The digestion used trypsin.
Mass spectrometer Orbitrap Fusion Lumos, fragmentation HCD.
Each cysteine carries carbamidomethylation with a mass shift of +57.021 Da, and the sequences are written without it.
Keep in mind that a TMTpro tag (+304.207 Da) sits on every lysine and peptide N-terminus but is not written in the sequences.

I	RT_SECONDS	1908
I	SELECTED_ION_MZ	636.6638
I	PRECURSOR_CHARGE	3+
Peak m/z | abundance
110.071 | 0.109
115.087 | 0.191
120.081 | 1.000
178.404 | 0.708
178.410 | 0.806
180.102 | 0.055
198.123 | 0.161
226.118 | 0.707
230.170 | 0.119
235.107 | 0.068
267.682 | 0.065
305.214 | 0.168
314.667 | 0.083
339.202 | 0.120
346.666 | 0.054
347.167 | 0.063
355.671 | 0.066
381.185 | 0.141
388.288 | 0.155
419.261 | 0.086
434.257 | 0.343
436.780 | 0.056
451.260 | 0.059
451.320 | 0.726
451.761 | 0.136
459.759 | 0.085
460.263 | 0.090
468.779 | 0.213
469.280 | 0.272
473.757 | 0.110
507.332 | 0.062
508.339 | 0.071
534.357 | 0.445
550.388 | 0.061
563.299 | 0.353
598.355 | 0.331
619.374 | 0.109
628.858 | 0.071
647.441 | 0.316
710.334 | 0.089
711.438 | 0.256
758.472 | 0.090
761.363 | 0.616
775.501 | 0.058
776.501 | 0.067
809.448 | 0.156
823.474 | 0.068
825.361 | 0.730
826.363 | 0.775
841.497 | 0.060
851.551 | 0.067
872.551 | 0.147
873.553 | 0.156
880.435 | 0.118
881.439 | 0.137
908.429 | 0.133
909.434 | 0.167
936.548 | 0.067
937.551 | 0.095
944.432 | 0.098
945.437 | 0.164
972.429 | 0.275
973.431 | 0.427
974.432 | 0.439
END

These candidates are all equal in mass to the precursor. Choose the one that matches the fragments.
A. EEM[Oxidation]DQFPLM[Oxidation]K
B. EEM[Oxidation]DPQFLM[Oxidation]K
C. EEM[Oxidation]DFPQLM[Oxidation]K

It is C, EEM[Oxidation]DFPQLM[Oxidation]K. Matched b and y ions stand at 7 for A, 7 for B and 10 for C.

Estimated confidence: very strong
Matched peaks: imm F = 120.081, intact tag = 305.214, internal PQL = 339.202, b1 = 434.257, y5-CH4SO^2 = 436.780, y1 = 451.320, y5-NH3^2 = 460.263, y5^2 = 468.779, y2-CH4SO = 534.357, b2 = 563.299, y2 = 598.355, y3-CH4SO = 647.441, b3 = 710.334, y3 = 711.438, b4-CH4SO = 761.363, y4-CH4SO = 775.501, b4 = 825.361, b4+i = 826.363, y5-CH4SO = 872.551, y5-CH4SO+i = 873.553, b5-CH4SO = 908.429, y5 = 936.548, a5 = 944.432, b5 = 972.429